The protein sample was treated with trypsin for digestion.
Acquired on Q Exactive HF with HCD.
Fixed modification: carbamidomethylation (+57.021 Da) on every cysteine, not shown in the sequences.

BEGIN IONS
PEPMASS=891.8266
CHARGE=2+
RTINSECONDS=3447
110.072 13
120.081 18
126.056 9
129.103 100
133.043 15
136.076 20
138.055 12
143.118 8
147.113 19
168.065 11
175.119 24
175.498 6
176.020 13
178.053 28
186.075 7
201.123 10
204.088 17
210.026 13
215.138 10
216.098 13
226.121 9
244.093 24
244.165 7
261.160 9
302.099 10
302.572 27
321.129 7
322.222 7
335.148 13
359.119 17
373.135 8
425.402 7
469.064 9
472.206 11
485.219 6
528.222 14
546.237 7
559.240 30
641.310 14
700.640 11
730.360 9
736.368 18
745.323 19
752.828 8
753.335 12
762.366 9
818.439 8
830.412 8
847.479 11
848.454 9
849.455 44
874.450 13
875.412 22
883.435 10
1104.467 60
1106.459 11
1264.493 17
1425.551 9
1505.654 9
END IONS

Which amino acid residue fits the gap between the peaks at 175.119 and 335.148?
Difference 160.029, in line with cysteine (C) with carbamidomethylation (residue mass 160.031).

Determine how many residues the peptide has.
It has 13 residues.

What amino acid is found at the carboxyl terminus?
Arginine, R.

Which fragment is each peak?
175.119 = y1 +R, 335.148 = y2 +C, 472.206 = y3 +H, 559.240 = y4 +S, 745.323 = y5 +W, 1104.467 = y8 +PDF, 1264.493 = y9 +C, 244.093 = b2 +NE, 359.119 = b3 +D, 216.098 = a2, 546.237 = PDFW internal, 110.072 = imm(H), 120.081 = imm(F), 133.043 = imm(C(cam))

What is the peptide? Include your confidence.
NEDCCPDFWSHCR
Est. probability: 0.99

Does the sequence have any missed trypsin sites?
No missed cleavages.

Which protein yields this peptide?
Peptidase C1A papain C-terminal domain-containing protein (GEV33_009700, A0A8J6HE54), residues 95 to 107 (other genes whose proteins hold it: 1).

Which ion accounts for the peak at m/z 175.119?
Peak at m/z 175.119, assigned y1: the last residue (R), charge 1+.

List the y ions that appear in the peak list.
y1, y2, y3, y4, y5, y8 and y9.